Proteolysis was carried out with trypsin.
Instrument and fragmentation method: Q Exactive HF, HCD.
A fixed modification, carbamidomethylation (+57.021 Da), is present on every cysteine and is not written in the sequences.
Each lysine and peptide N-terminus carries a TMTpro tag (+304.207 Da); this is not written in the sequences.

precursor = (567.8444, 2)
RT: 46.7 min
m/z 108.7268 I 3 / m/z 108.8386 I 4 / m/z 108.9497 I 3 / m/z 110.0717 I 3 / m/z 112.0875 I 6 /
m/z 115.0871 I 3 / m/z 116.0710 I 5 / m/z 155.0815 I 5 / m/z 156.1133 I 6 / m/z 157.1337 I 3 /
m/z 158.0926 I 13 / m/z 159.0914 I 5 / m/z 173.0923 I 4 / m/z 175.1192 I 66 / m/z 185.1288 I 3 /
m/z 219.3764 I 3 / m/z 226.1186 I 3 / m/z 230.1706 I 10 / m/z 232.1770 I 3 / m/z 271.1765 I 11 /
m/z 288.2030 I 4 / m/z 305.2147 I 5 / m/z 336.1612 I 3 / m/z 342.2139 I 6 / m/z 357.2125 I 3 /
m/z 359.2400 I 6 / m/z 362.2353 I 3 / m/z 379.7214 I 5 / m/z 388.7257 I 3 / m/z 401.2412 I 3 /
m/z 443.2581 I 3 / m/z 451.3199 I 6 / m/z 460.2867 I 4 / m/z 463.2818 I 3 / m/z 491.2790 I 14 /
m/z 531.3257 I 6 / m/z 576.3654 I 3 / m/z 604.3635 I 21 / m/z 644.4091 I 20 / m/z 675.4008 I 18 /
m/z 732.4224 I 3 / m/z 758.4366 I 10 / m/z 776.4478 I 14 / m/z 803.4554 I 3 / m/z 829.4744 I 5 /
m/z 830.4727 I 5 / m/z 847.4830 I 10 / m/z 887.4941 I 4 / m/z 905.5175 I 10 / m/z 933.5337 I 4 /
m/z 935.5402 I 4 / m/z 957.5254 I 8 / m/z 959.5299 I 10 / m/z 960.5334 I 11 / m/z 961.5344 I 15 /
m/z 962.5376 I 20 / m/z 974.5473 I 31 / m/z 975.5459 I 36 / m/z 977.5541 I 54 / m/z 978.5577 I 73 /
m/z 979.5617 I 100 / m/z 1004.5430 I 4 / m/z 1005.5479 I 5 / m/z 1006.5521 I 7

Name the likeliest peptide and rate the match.
GELATALR - 99%

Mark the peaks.
112.0875: Imm-R-NH3 | 158.0926: y1-NH3 | 175.1192: y1 | 271.1765: y2-NH3 | 288.2030: y2 | 305.2147: tag ion | 342.2139: y3-NH3 | 357.2125: internal LATA | 359.2400: y3 | 362.2353: b1 | 443.2581: y4-NH3 | 460.2867: y4 | 463.2818: a2 | 491.2790: b2 | 531.3257: y5 | 576.3654: a3 | 604.3635: b3 | 644.4091: y6 | 675.4008: b4 | 758.4366: b5-H2O | 776.4478: b5 | 829.4744: b6-H2O | 830.4727: b6-H2O isotope | 847.4830: b6

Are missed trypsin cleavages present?
It has none.

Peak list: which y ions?
y1, y2, y3, y4, y5 and y6.